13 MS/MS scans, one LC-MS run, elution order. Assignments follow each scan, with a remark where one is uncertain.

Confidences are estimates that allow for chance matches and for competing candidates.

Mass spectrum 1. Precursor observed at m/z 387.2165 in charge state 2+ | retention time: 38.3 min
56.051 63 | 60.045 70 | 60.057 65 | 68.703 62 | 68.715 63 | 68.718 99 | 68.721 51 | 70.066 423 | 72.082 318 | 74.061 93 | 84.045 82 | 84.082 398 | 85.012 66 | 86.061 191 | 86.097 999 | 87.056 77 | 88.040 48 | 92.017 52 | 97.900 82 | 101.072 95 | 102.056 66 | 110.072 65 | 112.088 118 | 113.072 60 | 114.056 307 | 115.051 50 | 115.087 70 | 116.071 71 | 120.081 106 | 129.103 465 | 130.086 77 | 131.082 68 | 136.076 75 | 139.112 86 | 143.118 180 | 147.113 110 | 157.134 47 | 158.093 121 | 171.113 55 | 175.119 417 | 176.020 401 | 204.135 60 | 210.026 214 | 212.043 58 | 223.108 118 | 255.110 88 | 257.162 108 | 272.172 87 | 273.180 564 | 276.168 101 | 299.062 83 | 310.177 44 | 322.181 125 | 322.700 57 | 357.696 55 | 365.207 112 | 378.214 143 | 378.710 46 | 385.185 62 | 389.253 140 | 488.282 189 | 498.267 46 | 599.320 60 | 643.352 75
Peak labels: no ion series assigned
Plausible peptides: no peptide assigned

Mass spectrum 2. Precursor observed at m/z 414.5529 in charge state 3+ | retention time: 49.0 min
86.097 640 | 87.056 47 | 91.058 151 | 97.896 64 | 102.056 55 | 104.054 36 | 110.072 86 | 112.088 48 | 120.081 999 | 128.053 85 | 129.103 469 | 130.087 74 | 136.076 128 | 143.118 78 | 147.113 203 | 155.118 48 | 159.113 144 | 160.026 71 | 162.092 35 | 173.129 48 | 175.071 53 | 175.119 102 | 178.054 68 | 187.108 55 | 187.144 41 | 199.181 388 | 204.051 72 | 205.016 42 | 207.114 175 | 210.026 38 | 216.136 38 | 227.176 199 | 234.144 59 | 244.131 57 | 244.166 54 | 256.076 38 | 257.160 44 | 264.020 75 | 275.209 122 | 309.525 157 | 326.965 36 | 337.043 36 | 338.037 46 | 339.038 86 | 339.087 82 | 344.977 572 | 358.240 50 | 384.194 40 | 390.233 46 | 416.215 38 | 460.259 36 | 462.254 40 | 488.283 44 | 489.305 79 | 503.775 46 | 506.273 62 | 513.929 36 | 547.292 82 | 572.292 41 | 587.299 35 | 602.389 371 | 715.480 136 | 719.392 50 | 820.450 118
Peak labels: 86.097 immonium L/I, 102.056 immonium E, 120.081 immonium F, 129.103 y1-H2O, 130.087 y1-NH3, 147.113 y1, 207.114 a2, 216.136 y2-H2O, 234.144 y2, 460.259 y8++, 462.254 y4, 503.775 y9++, 547.292 y10++, 719.392 y6, 820.450 y7
Plausible peptides:
1. FSSVTEKDISK via the M+1 peak - 0.98
Molecular formula: C54H89N13O20; Bond coverage: 8 of 10

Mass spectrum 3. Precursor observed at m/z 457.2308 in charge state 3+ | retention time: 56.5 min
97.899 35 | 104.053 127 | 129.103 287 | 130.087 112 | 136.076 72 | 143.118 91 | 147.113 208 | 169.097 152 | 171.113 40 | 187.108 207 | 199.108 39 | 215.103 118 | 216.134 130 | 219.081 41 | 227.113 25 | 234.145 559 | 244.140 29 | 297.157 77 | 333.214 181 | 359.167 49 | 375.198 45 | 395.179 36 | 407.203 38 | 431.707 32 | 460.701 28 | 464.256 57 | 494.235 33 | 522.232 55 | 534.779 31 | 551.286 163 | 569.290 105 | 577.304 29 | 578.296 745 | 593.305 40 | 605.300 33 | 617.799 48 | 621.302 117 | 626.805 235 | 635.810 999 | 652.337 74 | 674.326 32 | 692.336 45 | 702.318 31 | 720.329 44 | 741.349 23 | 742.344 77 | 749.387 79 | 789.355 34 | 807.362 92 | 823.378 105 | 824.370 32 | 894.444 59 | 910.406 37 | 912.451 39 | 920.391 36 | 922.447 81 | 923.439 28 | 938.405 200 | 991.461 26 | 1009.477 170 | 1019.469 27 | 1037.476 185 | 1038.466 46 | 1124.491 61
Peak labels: 104.053 immonium M, 129.103 y1-H2O, 130.087 y1-NH3, 147.113 y1, 216.134 y2-H2O, 234.145 y2, 333.214 y3, 551.286 y5, 894.444 y8
Plausible peptides:
1. TGTLTTNQM(ox)AVSK via the M+2 peak - 0.60
2. TGTLTTN(deam)QM(ox)AVSK via the M+1 peak - 0.25
3. TGTLTTNQ(deam)M(ox)AVSK via the M+1 peak - 0.05
Either deamidation, or the instrument picked a heavier isotope.

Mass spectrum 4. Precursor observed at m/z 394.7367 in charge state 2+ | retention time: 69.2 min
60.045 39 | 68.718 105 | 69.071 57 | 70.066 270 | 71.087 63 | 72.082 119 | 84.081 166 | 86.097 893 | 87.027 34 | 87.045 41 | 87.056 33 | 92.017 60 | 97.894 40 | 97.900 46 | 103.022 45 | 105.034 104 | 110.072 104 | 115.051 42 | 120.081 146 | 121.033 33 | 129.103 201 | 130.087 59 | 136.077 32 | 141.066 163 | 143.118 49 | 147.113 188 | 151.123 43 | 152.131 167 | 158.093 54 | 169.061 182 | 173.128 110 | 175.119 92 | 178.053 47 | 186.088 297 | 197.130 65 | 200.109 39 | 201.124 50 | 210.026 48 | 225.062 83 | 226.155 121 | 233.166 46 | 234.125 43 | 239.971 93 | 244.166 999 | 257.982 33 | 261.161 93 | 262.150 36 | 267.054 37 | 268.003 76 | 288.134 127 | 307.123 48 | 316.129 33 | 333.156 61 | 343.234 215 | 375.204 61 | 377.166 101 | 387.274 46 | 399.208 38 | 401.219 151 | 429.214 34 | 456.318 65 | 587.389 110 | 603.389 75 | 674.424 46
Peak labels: 70.066 immonium P, 72.082 immonium V, 84.081 immonium K-NH3, 86.097 immonium L/I, 87.056 immonium N, 120.081 immonium F, 129.103 y1-H2O, 130.087 y1-NH3, 147.113 y1, 158.093 a2, 169.061 b2-NH3, 186.088 b2, 197.130 VP internal, 226.155 y2-H2O, 233.166 FL-CO internal, 244.166 y2, 261.161 FL internal, 316.129 b3-NH3, 333.156 b3, 343.234 y3, 375.204 NFL internal, 429.214 b4-NH3, 456.318 y4, 603.389 y5
Plausible peptides:
1. ANFLVPK - 0.98
Molecular formula: C38H61N9O9; Bond coverage: 5 of 6

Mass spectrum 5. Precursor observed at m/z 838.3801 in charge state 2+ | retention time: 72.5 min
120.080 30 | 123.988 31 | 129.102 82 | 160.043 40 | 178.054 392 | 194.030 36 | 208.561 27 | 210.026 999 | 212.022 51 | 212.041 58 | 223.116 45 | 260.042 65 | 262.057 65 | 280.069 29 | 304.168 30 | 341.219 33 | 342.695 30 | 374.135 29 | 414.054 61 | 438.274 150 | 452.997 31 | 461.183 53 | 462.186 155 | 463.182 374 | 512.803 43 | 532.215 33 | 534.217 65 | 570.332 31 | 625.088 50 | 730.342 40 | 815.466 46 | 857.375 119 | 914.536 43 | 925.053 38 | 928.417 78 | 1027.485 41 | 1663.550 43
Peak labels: 120.080 immonium F, 730.342 b7-H2O, 857.375 y8, 928.417 y9, 1027.485 y10
Plausible peptides:
1. TPSSEFVAPSPGN(deam)NDR - 0.30
2. TPSSEFVAPSPGNN(deam)DR - 0.25
3. other - 0.45
Same sequence; the site is what is uncertain.

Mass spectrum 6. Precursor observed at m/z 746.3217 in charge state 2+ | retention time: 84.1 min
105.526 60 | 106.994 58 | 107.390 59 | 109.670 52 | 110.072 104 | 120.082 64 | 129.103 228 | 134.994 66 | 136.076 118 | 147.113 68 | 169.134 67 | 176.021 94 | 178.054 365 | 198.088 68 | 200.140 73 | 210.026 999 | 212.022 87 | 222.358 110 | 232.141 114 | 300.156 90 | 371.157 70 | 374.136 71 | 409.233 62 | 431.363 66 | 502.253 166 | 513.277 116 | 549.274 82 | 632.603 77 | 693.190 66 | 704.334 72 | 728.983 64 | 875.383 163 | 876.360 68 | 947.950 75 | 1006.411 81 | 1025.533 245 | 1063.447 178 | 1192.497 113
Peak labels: 232.141 y2, 300.156 b3, 875.383 y8, 1006.411 y9, 1063.447 y10, 1192.497 y11
Plausible peptides:
1. DAIEGMN(deam)GQDLDGR - 0.80
2. DAIEGMNGQ(deam)DLDGR - 0.10
Same sequence; the site is what is uncertain.

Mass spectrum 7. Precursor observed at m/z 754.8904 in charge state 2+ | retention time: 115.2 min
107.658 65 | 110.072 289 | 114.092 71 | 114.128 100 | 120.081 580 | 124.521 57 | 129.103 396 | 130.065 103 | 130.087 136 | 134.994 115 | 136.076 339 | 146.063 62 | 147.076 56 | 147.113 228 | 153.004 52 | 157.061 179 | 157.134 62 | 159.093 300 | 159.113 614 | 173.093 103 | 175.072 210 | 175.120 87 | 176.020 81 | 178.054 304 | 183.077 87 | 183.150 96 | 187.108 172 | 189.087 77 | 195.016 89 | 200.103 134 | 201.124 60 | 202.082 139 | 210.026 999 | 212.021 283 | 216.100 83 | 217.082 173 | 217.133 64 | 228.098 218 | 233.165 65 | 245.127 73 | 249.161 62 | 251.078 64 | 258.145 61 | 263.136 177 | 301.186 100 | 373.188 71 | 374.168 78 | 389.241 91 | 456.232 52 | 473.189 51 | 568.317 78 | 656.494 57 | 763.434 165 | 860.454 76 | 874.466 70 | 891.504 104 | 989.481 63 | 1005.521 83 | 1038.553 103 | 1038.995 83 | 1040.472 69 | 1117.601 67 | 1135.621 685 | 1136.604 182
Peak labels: 120.081 immonium F, 129.103 y1-H2O, 130.087 y1-NH3, 147.076 a2, 147.113 y1, 157.061 b2-H2O, 175.072 b2, 228.098 b3-H2O, 258.145 y2-H2O, 373.188 QPF internal, 374.168 b4, 389.241 y3, 568.317 y10++, 763.434 y7, 874.466 y8-NH3, 891.504 y8, 1038.553 y9, 1117.601 y10-H2O, 1135.621 y10
Plausible peptides:
1. SSAQPFQGGFLLEK - 0.99
Molecular formula: C69H105N17O21; Bond coverage: 7 of 13

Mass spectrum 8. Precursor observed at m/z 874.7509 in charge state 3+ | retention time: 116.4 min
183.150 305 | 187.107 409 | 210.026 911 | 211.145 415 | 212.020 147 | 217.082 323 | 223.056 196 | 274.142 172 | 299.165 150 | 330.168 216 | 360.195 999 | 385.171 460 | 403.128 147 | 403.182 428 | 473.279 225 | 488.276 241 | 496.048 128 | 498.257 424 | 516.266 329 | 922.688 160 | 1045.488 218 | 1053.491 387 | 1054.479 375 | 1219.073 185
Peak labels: 217.082 b2, 330.168 b3, 1053.491 y18++
Plausible peptides:
1. SEINAGFFYSNAEQREAMVTAER via the M+2 peak - 0.60
2. other - 0.40

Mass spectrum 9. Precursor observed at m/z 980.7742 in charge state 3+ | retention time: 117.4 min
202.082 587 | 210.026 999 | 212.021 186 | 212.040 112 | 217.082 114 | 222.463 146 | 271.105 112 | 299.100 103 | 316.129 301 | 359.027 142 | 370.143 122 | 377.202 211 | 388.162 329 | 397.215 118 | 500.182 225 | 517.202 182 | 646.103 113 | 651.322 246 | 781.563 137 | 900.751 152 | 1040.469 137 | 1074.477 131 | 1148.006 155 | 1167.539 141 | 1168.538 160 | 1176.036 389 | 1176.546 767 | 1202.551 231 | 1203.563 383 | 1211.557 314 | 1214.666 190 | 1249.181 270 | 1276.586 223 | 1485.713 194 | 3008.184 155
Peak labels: 217.082 b2, 397.215 y7++, 500.182 b4-NH3, 517.202 b4, 1040.469 y9, 1202.551 y22-H2O++, 1211.557 y22++
Plausible peptides:
1. DTNWNESFFGVC(cam)GLAVTSC(cam)LDMLSSK via the M+2 peak - 0.60
2. other - 0.40

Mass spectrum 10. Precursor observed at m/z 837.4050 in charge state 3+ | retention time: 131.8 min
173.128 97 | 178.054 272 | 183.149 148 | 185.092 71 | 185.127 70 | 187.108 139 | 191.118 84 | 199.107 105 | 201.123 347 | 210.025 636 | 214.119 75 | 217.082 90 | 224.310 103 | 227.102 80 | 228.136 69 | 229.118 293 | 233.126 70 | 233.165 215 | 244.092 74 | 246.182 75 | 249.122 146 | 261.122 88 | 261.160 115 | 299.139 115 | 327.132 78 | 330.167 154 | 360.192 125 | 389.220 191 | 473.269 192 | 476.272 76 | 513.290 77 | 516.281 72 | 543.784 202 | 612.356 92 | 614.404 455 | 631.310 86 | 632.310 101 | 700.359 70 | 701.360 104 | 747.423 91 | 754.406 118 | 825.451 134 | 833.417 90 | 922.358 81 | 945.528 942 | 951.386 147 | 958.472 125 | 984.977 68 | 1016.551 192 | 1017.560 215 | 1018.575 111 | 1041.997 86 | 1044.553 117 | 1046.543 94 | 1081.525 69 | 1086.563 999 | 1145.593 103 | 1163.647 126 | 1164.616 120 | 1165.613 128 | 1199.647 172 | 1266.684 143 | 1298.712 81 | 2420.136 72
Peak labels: 233.165 a2, 261.160 b2, 327.132 DNP internal, 360.192 PYV internal, 389.220 b3, 543.784 y9++, 614.404 y5, 951.386 b8, 1086.563 y9, 1199.647 y10, 1298.712 y11
Plausible peptides:
1. FLQMSDDNPYVIPEMDPTLRK via the M+1 peak - 0.60
2. FLQMSDDN(deam)PYVIPEMDPTLRK - 0.25
Either deamidation, or the instrument picked a heavier isotope.

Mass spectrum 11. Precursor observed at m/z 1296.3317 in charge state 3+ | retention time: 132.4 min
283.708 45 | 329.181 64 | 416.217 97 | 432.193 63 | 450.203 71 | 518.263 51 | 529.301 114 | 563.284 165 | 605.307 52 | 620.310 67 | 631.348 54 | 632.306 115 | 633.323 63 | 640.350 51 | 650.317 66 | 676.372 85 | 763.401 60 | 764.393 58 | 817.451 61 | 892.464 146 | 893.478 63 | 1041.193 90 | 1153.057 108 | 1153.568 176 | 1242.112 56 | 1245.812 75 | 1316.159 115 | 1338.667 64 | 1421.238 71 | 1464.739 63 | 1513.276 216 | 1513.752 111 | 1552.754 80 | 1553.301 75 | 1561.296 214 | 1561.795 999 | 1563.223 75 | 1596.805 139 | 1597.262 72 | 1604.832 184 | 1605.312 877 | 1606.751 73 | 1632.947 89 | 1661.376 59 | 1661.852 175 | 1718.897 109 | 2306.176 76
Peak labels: 416.217 SSQL internal, 432.193 b4-H2O, 450.203 b4, 563.284 b5, 620.310 y11++, 676.372 b6, 763.401 b7, 892.464 y17++, 1153.568 y21++, 1316.159 y24++, 1338.667 y12, 1421.238 y26++, 1464.739 y27++, 1513.276 y28++, 1552.754 y29-H2O++, 1553.301 y29-NH3++, 1561.795 y29++, 1596.805 y30-NH3++, 1605.312 y30++, 1661.852 y31++
Plausible peptides:
1. FSSQLISPPSPLPLDYTQ(deam)EPPPPGVSNGASLEYSRR via the M+2 peak - 0.90
Molecular formula: C174H266N44O57; Bond coverage: 12 of 35

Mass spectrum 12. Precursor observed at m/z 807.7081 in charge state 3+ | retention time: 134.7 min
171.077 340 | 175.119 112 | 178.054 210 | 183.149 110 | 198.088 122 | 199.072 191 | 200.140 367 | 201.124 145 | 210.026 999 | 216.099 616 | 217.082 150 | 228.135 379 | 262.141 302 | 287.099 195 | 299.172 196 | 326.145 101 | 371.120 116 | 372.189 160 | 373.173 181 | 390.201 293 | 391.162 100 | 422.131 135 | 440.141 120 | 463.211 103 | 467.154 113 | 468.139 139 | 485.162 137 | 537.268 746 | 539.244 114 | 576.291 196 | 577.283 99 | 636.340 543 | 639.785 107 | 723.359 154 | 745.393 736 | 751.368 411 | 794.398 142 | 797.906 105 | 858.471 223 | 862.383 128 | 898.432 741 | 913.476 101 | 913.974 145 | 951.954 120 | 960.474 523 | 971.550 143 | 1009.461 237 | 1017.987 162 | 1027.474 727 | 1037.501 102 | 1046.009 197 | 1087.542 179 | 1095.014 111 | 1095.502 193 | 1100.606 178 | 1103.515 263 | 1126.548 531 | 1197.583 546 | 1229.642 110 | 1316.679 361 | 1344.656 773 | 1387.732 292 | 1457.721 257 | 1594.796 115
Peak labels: 198.088 b2-H2O, 199.072 b2-NH3, 216.099 b2, 262.141 y2, 287.099 NN(deam)G internal, 326.145 NPN internal, 371.120 b4-NH3, 372.189 y3-H2O, 373.173 y3-NH3, 390.201 y3, 391.162 FQD internal, 463.211 PNNH internal, 485.162 b5-NH3, 537.268 y4, 539.244 b10++, 576.291 PNNHL internal, 636.340 y5, 639.785 b12-NH3++, 723.359 PNNHLF internal, 751.368 y6, 797.906 y13++, 898.432 y7, 951.954 y16-NH3++, 960.474 y16++, 1009.461 y8-H2O, 1027.474 y8, 1037.501 y18-NH3++, 1046.009 y18++, 1095.014 y19-NH3++, 1103.515 y19++, 1126.548 y9, 1197.583 y10, 1344.656 y11, 1457.721 y12, 1594.796 y13
Plausible peptides:
1. TNN(deam)GNPNNHLFAVEFDVFQDK - 0.85
2. TNNGN(deam)PNNHLFAVEFDVFQDK - 0.10
Same sequence; the site is what is uncertain.
Molecular formula: C107H153N29O36; Bond coverage: 15 of 20

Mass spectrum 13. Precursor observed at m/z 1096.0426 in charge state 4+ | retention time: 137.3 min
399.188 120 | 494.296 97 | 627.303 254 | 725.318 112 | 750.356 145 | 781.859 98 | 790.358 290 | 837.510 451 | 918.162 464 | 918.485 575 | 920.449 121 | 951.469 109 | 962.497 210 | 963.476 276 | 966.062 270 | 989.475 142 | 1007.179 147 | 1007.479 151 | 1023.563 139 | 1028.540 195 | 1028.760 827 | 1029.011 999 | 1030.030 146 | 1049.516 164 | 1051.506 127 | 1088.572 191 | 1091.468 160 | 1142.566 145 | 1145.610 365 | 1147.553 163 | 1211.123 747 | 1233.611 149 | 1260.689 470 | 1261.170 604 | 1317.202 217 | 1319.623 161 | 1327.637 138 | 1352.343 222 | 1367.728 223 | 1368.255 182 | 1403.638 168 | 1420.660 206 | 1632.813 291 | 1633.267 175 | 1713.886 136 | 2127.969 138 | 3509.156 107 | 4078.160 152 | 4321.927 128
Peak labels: 399.188 PTAE internal, 627.303 PTAEEV internal, 725.318 b6, 837.510 y14++, 966.062 y16++, 1023.563 y17++, 1088.572 y28+++, 1145.610 y19++, 1211.123 y20++, 1317.202 y22++, 1367.728 y23++, 1713.886 y29++
Plausible peptides:
1. YYPTAEEVYGEDVETLVMDEDEQPLEQPIIKPVRDIR via the M+2 peak - 0.90
Molecular formula: C194H300N46O67S; Bond coverage: 10 of 36

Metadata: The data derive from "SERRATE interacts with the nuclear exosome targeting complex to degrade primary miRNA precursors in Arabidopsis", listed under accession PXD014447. Sample from Arabidopsis thaliana. Co-immunoprecipitation with tagged NEXT complex subunits (ZCCHC8A, ZCCHC8B, RBM7) and SERRATE from Arabidopsis flowers was used to identify interaction partners, compared with control IPs in wild-type Col-0. The study tests whether SERRATE recruits the nuclear exosome targeting complex to degrade primary miRNA precursors. Flowers ground in liquid nitrogen, lysed, anti-GFP or anti-FLAG magnetic microbead IP (μMACS), elution, trypsin digestion; nanoLC-MS/MS on EASY-nanoLC-1000 with Q Exactive Plus; Mascot/Proline, spectral counting. Proteins were cut into peptides with trypsin.